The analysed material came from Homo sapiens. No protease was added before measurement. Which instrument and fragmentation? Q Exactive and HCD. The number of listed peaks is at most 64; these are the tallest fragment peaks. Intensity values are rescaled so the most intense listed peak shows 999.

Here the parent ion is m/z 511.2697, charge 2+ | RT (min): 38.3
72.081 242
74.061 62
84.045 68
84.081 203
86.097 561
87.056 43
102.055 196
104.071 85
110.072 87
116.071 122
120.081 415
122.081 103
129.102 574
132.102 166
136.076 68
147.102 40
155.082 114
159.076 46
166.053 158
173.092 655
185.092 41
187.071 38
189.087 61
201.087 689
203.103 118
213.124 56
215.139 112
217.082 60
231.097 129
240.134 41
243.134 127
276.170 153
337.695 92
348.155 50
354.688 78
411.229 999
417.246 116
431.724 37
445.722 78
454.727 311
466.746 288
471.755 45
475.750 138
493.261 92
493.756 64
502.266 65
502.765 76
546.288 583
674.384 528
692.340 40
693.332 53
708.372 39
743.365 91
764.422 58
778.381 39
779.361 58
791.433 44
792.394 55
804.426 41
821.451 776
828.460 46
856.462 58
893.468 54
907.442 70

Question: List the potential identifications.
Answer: AEFKEREL (prob. 0.99)

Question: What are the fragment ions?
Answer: 132.102 is y1+; 417.246 is y3+; 546.288 is y4+; 674.384 is y5+; 337.695 is y5++; 821.451 is y6+; 411.229 is y6++; 475.750 is y7++; 201.087 is b2+; 348.155 is b3+; 445.722 is b7++; 243.134 is y2-H2O+; 804.426 is y6-NH3+; 466.746 is y7-H2O++; 173.092 is a2+; 502.266 is parent-H2O++; 276.170 is int FK; 84.045 is imm(E-H2O); 84.081 is imm(K-NH3); 86.097 is imm(L/I); 102.055 is imm(E); 120.081 is imm(F); 502.765 is parent-H2O++ isotope

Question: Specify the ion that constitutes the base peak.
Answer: Ion: y6++. m/z: 411.229. Corresponds to the last 6 residues (FKEREL), charge 2+.

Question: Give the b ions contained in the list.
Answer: b2, b3 and b7.